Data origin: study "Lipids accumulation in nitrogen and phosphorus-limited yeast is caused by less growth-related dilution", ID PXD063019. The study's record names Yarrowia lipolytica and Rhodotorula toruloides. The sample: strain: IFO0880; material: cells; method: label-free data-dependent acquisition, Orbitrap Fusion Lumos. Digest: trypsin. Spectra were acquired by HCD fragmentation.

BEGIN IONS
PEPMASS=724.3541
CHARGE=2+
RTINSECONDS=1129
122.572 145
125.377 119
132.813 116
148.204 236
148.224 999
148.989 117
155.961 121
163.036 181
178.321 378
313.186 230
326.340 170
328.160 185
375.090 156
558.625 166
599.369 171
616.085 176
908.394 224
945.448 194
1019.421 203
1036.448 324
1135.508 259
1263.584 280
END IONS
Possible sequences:
1. IAGAVQSQDAGESSK (probable)
PTMs: none
Molecular formula: C58H98N18O25
Calculated monoisotopic mass: 1446.6951 Da
Cleavage: one end was not made by the enzyme
Order not shown by the fragments: I1-A2, G3-A4, S7-K15
Assignments:
ion	m/z
y9	908.394
y10	1036.448
y11	1135.508
y13	1263.584
b4	313.186
y10-NH3	1019.421